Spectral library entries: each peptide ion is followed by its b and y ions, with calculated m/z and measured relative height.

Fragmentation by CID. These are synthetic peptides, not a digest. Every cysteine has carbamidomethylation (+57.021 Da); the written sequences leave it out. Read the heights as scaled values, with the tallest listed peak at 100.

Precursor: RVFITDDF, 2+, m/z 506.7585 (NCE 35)
166.086 [26] [y1]  256.177 [5] [b2]  281.113 [17] [y2]  396.140 [14] [y3]  403.245 [14] [b3]  424.219 [16] [b7^2]
497.188 [100] [y4]  516.329 [70] [b4]  610.272 [9] [y5]  617.377 [31] [b5]  732.404 [22] [b6]  757.340 [5] [y6]
847.431 [76] [b7]

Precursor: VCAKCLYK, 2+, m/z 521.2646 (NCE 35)
260.106 [20] [b2]  292.149 [2] [y4^2]  310.176 [11] [y2]  331.143 [6] [b3]  391.715 [2] [y6^2]  423.260 [3] [y3]
448.212 [2] [b7^2]  459.238 [2] [b4]  471.730 [100] [y7^2]  583.291 [17] [y4]  619.269 [3] [b5]  711.386 [21] [y5]
732.353 [15] [b6]  782.423 [94] [y6]  895.416 [29] [b7]  942.454 [7] [y7]

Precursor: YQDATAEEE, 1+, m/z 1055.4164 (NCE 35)
406.146 [3] [y3]  407.156 [9] [b3]  477.183 [2] [y4]  478.193 [7] [b4]  578.230 [19] [y5]  579.241 [16] [b5]
649.268 [8] [y6]  650.278 [28] [b6]  764.294 [19] [y7]  779.321 [60] [b7]  892.353 [1] [y8]  908.363 [100] [b8]

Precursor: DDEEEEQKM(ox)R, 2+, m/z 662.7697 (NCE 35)
231.061 [5] [b2]  322.154 [15] [y2]  360.104 [10] [b3]  418.700 [5] [y6^2]  450.249 [15] [y3]  483.221 [25] [y7^2]
489.146 [15] [b4]  547.743 [100] [y8^2]  578.308 [30] [y4]  605.256 [90] [y9^2]  618.189 [15] [b5]  707.350 [25] [y5]
747.232 [10] [b6]  836.393 [30] [y6]  875.290 [5] [b7]  965.436 [10] [y7]

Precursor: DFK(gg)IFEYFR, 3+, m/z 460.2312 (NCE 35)
175.119 [11] [y1]  243.129 [12] [y3^2]  253.124 [3] [b3^2]  263.103 [19] [b2]  307.650 [5] [y4^2]  309.666 [9] [b4^2]
322.187 [21] [y2]  381.184 [60] [y5^2]  383.200 [44] [b5^2]  437.727 [27] [y6^2]  447.721 [52] [b6^2]  485.251 [70] [y3]
505.241 [22] [b3]  529.253 [10] [b7^2]  558.795 [100] [y7^2]  602.787 [1] [b8^2]  614.293 [65] [y4]  618.325 [37] [b4]
632.330 [11] [y8^2]  761.362 [21] [y5]  765.393 [7] [b5]  894.436 [4] [b6]

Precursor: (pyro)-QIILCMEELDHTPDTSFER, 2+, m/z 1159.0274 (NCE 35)
338.207 [2] [b3]  451.292 [12] [b4]  538.262 [7] [y4]  602.765 [2] [y10^2]  611.322 [14] [b5]  639.310 [77] [y5]
659.307 [2] [y11^2]  683.312 [3] [b11^2]  723.828 [2] [y12^2]  733.836 [2] [b12^2]  742.363 [7] [b6]  754.337 [7] [y6]
782.363 [2] [b13^2]  788.350 [3] [y13^2]  839.876 [2] [b14^2]  851.389 [100] [y7]  853.870 [7] [y14^2]  871.405 [10] [b7]
890.400 [2] [b15^2]  933.916 [9] [b16^2]  952.437 [39] [y8]  990.427 [20] [y16^2]  1000.448 [9] [b8]  1007.450 [2] [b17^2]
1046.969 [8] [y17^2]  1071.972 [18] [b18^2]  1089.496 [53] [y9]  1103.511 [5] [y18^2]  1113.532 [13] [b9]  1204.523 [31] [y10]
1228.559 [2] [b10]  1317.607 [20] [y11]  1365.618 [28] [b11]  1446.650 [14] [y12]  1466.665 [44] [b12]  1575.692 [9] [y13]
1678.745 [23] [b14]  1706.733 [5] [y14]  1779.793 [2] [b15]  1866.763 [4] [y15]  1979.847 [1] [y16]

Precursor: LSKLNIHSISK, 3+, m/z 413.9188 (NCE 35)
147.113 [4] [y1]  201.123 [14] [b2]  217.634 [2] [y4^2]  234.145 [9] [y2]  286.164 [17] [y5^2]  329.218 [3] [b3]
335.218 [4] [b6^2]  342.706 [5] [y6^2]  347.229 [19] [y3]  399.727 [6] [y7^2]  403.748 [26] [b7^2]  434.261 [38] [y4]
442.302 [3] [b4]  447.264 [12] [b8^2]  456.269 [32] [y8^2]  503.806 [13] [b9^2]  520.317 [65] [y9^2]  547.322 [24] [b10^2]
556.345 [47] [b5]  563.833 [100] [y10^2]  571.320 [15] [y5]  669.429 [9] [b6]  684.404 [3] [y6]  798.447 [3] [y7]
806.488 [2] [b7]  893.520 [3] [b8]  911.531 [6] [y8]

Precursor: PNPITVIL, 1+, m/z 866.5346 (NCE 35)
309.156 [3] [b3]  422.240 [26] [b4]  523.287 [12] [b5]  622.356 [78] [b6]  655.439 [26] [y6]  735.440 [100] [b7]

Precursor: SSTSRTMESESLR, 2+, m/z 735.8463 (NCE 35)
276.119 [2] [b3]  288.203 [9] [y2]  360.680 [1] [y6^2]  363.151 [3] [b4]  375.235 [62] [y3]  376.174 [11] [b7^2]
426.200 [4] [y7^2]  440.695 [5] [b8^2]  476.724 [4] [y8^2]  484.211 [2] [b9^2]  504.278 [13] [y4]  519.252 [14] [b5]
554.774 [13] [y9^2]  591.310 [100] [y5]  592.248 [29] [b11^2]  598.290 [18] [y10^2]  620.300 [18] [b6]  648.790 [10] [b12^2]
648.814 [12] [y11^2]  692.330 [66] [y12^2]  720.352 [71] [y6]  751.340 [10] [b7]  851.393 [25] [y7]  880.383 [81] [b8]
952.440 [82] [y8]  967.415 [13] [b9]  1096.458 [76] [b10]  1183.490 [23] [b11]  1296.574 [31] [b12]